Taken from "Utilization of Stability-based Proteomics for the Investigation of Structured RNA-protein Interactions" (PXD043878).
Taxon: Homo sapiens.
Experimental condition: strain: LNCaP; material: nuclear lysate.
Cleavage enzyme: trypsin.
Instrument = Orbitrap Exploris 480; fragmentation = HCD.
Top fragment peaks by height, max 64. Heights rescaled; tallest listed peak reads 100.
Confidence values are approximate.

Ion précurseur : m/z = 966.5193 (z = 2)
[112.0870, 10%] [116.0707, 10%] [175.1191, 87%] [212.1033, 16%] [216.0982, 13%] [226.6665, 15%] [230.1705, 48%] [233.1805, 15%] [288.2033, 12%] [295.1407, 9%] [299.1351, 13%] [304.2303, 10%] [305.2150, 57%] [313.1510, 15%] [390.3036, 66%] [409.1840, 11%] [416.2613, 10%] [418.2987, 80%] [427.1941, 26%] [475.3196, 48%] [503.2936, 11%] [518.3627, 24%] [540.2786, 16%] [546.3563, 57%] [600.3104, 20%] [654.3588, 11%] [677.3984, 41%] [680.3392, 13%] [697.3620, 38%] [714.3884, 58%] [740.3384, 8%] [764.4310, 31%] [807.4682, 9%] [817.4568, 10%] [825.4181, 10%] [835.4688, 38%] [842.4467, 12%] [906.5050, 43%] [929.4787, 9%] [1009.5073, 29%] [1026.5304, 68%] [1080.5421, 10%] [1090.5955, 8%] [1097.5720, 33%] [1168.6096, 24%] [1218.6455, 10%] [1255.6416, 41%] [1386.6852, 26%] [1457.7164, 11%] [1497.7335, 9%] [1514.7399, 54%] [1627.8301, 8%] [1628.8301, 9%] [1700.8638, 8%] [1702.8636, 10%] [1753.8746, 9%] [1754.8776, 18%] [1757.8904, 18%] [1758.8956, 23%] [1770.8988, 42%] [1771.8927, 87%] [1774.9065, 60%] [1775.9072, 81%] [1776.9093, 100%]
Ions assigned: 175.1191 (y1 +R), 288.2033 (y2 +I), 416.2613 (y3 +Q), 503.2936 (y4 +S), 714.3884 (y6 +PN), 842.4467 (y7 +Q), 929.4787 (y8 +S), 1026.5304 (y9 +P), 1097.5720 (y10 +A), 1168.6096 (y11 +A), 1255.6416 (y12 +S), 1386.6852 (y13 +M), 1457.7164 (y14 +A), 1514.7399 (y15 +G), 418.2987 (b1 +(tmtpro)-L), 475.3196 (b2 +G), 546.3563 (b3 +A), 677.3984 (b4 +M), 764.4310 (b5 +S), 835.4688 (b6 +A), 906.5050 (b7 +A), 1090.5955 (b9 +PS), 1218.6455 (b10 +Q), 600.3104 (y5-NH3), 697.3620 (y6-NH3), 825.4181 (y7-NH3), 1009.5073 (y9-NH3), 1080.5421 (y10-NH3), 540.2786 (y10-H2O^2+), 817.4568 (b6-H2O), 390.3036 (a1), 518.3627 (a3), 807.4682 (a6), 212.1033 (internal PN), 216.0982 (internal SQ), 295.1407 (internal PSQ-H2O), 299.1351 (internal PNS), 313.1510 (internal PSQ), 427.1941 (internal SQPN), 112.0870 (imm(R-NH3)), 305.2150 (intact tag)
Peptide call: (tmtpro)-LGAMSAAPSQPNSQIR (prob. 0.99)
Mods: a TMTpro tag on the N-terminus
Calculated mass: 1931.0219 Da
Error: +1.1 ppm
Share of listed intensity explained: 66%
Bond coverage: 14 of 15
Protein's organism: Homo sapiens
Observed mass: 1931.024 Da